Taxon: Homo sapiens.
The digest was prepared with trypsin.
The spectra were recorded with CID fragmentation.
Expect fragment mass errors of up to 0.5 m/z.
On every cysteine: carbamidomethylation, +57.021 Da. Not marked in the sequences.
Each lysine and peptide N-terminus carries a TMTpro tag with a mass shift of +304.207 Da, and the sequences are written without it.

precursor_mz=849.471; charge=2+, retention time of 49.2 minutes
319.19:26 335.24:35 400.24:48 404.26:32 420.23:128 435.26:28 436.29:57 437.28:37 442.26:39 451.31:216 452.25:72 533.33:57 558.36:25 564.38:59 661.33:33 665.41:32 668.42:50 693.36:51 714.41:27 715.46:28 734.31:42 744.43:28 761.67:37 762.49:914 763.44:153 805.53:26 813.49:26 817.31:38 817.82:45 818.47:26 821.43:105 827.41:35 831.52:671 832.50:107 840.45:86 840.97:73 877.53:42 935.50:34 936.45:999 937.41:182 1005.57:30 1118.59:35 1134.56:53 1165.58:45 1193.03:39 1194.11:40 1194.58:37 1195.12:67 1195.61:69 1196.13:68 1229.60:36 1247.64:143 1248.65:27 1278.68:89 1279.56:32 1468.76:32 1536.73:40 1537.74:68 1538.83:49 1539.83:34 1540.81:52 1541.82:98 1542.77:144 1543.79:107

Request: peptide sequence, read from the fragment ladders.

A neutral mass of 1696.927 Da follows from the precursor at m/z 849.471 with charge 2+.

y fragments, read from the C-terminus, starting with one water and one proton (19.018):
y1 451.31: +432.29 = K(+304.21)
y2 564.38: +113.07 = L/I
y4 762.49: +198.11 = a gap (could be P + T, or V + V, in either order)
y5 877.53: +115.04 = D
y6 1005.57: +128.04 = Q
y7 1165.58: +160.01 = C(+57.02)
y8 1278.68: +113.10 = L/I
MH+ minus the last y ion: 419.25 = D with the terminal +304.21

We read the b series from the N-terminus, starting from a proton (1.007):
b1 420.23: +419.22 = D with the terminal +304.21
b2 533.33: +113.10 = L/I
b3 693.36: +160.03 = C(+57.02)
b4 821.43: +128.07 = Q
b5 936.45: +115.02 = D
b7 1134.56: +198.11 = a gap (could be P + T, or V + V, in either order)
b8 1247.64: +113.08 = L/I
Last b ion to whole peptide (MH+, less water): 432.28 = K(+304.21)

So far the sequence reads DLCQD[198.11]LK, with masses in place of the unread parts. L is written for L/I.

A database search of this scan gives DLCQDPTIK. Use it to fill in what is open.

198.11 = PT (calculated 198.100)
Its calculated mass is 1696.932 Da, and the precursor gives 1696.927.

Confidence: confident, 99%
Annotated peaks:
y1: 451.31
y2: 564.38
y4: 762.49
y5: 877.53
y6: 1005.57
y7: 1165.58
y8: 1278.68
b1: 420.23
b2: 533.33
b3: 693.36
b4: 821.43
b5: 936.45
b7: 1134.56
b8: 1247.64
y4-18: 744.43
b8-18: 1229.60
precursor-18(2+): 840.45
y1+i: 452.25
y4+i: 763.44
b5+i: 937.41
b8+i: 1248.65
y8+i: 1279.56